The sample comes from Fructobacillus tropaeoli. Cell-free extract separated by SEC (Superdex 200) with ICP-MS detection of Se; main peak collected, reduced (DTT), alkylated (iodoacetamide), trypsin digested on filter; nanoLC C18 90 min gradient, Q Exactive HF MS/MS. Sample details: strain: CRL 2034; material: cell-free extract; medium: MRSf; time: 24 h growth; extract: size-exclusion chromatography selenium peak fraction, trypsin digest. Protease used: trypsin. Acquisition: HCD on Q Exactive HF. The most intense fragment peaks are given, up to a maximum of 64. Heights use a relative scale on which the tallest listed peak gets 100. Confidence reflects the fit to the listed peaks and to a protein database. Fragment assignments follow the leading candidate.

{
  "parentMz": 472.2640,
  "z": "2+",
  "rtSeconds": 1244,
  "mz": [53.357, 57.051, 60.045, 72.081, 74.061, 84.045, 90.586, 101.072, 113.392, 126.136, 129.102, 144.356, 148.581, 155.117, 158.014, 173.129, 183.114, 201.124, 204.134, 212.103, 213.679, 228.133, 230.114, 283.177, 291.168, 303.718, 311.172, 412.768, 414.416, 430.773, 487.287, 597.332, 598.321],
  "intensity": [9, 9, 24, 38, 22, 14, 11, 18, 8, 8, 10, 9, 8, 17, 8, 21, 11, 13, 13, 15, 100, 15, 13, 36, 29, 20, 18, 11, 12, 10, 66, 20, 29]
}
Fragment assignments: [(204.13, "y2 +GK"), (291.17, "y3 +S"), (487.29, "y5 +PV"), (230.11, "b3 +AGT"), (129.10, "y1-18"), (597.33, "y6-18"), (598.32, "y6-17"), (212.10, "b3-18"), (311.17, "b4-18"), (101.07, "a2"), (60.05, "imm(S)"), (72.08, "imm(V)"), (74.06, "imm(T)"), (84.05, "imm(Q-17)")]
Hits:
1) AGTVQPVSGK [fairly confident, 90%]
Chemical formula: C40H70N12O14 | Monoisotopic mass: 942.5134 Da | Intensity explained: 50% | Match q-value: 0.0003 | Measured neutral mass: 942.513 Da